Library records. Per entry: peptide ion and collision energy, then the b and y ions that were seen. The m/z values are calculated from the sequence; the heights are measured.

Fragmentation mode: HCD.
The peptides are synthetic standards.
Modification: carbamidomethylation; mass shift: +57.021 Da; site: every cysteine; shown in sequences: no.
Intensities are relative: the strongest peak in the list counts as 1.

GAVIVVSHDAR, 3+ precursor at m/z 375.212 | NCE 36
Masse 129.0659, Int. 0.13 [b2]
Masse 175.1190, Int. 0.19 [y1]
Masse 228.1343, Int. 0.08 [b3]
Masse 246.1561, Int. 1.00 [y2]
Masse 249.6246, Int. 0.25 [y4++]
Masse 293.1406, Int. 0.23 [y5++]
Masse 342.6748, Int. 0.09 [y6++]
Masse 361.1830, Int. 0.18 [y3]
Masse 392.2090, Int. 0.02 [y7++]
Masse 498.2419, Int. 0.14 [y4]
Masse 585.2739, Int. 0.58 [y5]
Masse 684.3423, Int. 0.43 [y6]
Masse 783.4108, Int. 0.16 [y7]

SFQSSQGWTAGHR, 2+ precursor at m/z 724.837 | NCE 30
Masse 175.1190, Int. 0.17 [y1]
Masse 235.1077, Int. 0.29 [b2]
Masse 312.1779, Int. 0.09 [y2]
Masse 363.1663, Int. 0.21 [b3]
Masse 369.1993, Int. 0.25 [y3]
Masse 440.2365, Int. 0.24 [y4]
Masse 450.1983, Int. 0.12 [b4]
Masse 456.7254, Int. 0.01 [y8++]
Masse 500.2414, Int. 0.06 [y9++]
Masse 537.2303, Int. 0.02 [b5]
Masse 541.2841, Int. 0.40 [y5]
Masse 543.7574, Int. 0.11 [y10++]
Masse 607.7867, Int. 0.28 [y11++]
Masse 681.3209, Int. 0.11 [y12++]
Masse 722.3104, Int. 0.02 [b7]
Masse 727.3634, Int. 0.24 [y6]
Masse 784.3849, Int. 0.82 [y7]
Masse 908.3897, Int. 0.01 [b8]
Masse 912.4435, Int. 0.40 [y8]
Masse 999.4755, Int. 0.58 [y9]
Masse 1086.5076, Int. 1.00 [y10]
Masse 1214.5662, Int. 0.23 [y11]
Masse 1274.5549, Int. 0.04 [b12]

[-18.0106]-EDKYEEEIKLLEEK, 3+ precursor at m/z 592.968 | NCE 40
Masse 147.1128, Int. 0.66 [y1]
Masse 227.0663, Int. 0.06 [b2]
Masse 276.1554, Int. 0.75 [y2]
Masse 355.1612, Int. 0.22 [b3]
Masse 380.2342, Int. 0.15 [y6++]
Masse 405.1980, Int. 0.30 [y3]
Masse 436.7762, Int. 0.06 [y7++]
Masse 518.2245, Int. 0.63 [b4]
Masse 518.2820, Int. 0.60 [y4]
Masse 565.8188, Int. 0.04 [y9++]
Masse 631.3661, Int. 1.00 [y5]
Masse 647.2672, Int. 0.47 [b5]
Masse 686.8534, Int. 0.03 [b11++]
Masse 711.8718, Int. 0.06 [y11++]
Masse 759.4611, Int. 0.62 [y6]
Masse 776.3098, Int. 0.29 [b6]
Masse 872.5452, Int. 0.12 [y7]
Masse 905.3523, Int. 0.35 [b7]
Masse 1001.5878, Int. 0.05 [y8]
Masse 1018.4364, Int. 0.23 [b8]
Masse 1130.6304, Int. 0.06 [y9]
Masse 1146.5314, Int. 0.05 [b9]

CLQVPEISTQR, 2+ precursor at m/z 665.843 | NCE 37
Masse 175.1190, Int. 0.07 [y1]
Masse 274.1220, Int. 0.25 [b2]
Masse 303.1775, Int. 0.02 [y2]
Masse 402.1806, Int. 0.45 [b3]
Masse 404.2252, Int. 0.02 [y3]
Masse 415.7220, Int. 0.03 [y7++]
Masse 491.2572, Int. 0.06 [y4]
Masse 501.2490, Int. 0.02 [b4]
Masse 604.3413, Int. 0.14 [y5]
Masse 733.3839, Int. 0.04 [y6]
Masse 830.4366, Int. 1.00 [y7]
Masse 929.5051, Int. 0.17 [y8]
Masse 1057.5636, Int. 0.16 [y9]

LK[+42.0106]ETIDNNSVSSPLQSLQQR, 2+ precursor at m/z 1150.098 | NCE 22
Masse 175.1190, Int. 0.15 [y1]
Masse 284.1969, Int. 0.13 [b2]
Masse 303.1775, Int. 0.16 [y2]
Masse 413.2395, Int. 0.17 [b3]
Masse 431.2361, Int. 0.26 [y3]
Masse 514.2872, Int. 0.11 [b4]
Masse 544.3202, Int. 0.12 [y4]
Masse 627.3712, Int. 0.15 [b5]
Masse 631.3522, Int. 0.42 [y5]
Masse 742.3981, Int. 0.15 [b6]
Masse 759.4108, Int. 0.22 [y6]
Masse 836.9161, Int. 0.01 [y15++]
Masse 856.4411, Int. 0.09 [b7]
Masse 872.4948, Int. 0.02 [y7]
Masse 943.9819, Int. 0.04 [y17++]
Masse 969.5476, Int. 0.98 [y8]
Masse 1008.5032, Int. 0.21 [y18++]
Masse 1056.5796, Int. 0.47 [y9]
Masse 1057.5160, Int. 0.13 [b9]
Masse 1093.5560, Int. 0.06 [y19++]
Masse 1143.6117, Int. 1.00 [y10]
Masse 1156.5845, Int. 0.22 [b10]
Masse 1242.6801, Int. 0.22 [y11]
Masse 1243.6165, Int. 0.14 [b11]
Masse 1329.7122, Int. 0.21 [y12]
Masse 1330.6486, Int. 0.20 [b12]
Masse 1443.7550, Int. 0.14 [y13]
Masse 1540.7853, Int. 0.07 [b14]
Masse 1557.7980, Int. 0.15 [y14]
Masse 1668.8439, Int. 0.10 [b15]
Masse 1672.8250, Int. 0.22 [y15]
Masse 1755.8760, Int. 0.02 [b16]
Masse 1785.9089, Int. 0.04 [y16]
Masse 1868.9600, Int. 0.04 [b17]
Masse 1886.9567, Int. 0.03 [y17]
Masse 1997.0186, Int. 0.03 [b18]

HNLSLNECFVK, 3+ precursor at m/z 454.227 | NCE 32
Masse 147.1128, Int. 0.59 [y1]
Masse 197.1284, Int. 0.04 [y3++]
Masse 226.6162, Int. 0.04 [b4++]
Masse 246.1812, Int. 0.30 [y2]
Masse 252.1091, Int. 1.00 [b2]
Masse 340.1797, Int. 0.02 [b6++]
Masse 365.1932, Int. 0.61 [b3]
Masse 393.2496, Int. 0.28 [y3]
Masse 404.7010, Int. 0.02 [b7++]
Masse 452.2252, Int. 0.96 [b4]
Masse 553.2803, Int. 0.33 [y4]
Masse 565.3093, Int. 0.17 [b5]
Masse 679.3522, Int. 0.67 [b6]
Masse 682.3229, Int. 0.26 [y5]
Masse 796.3658, Int. 0.30 [y6]
Masse 808.3948, Int. 0.04 [b7]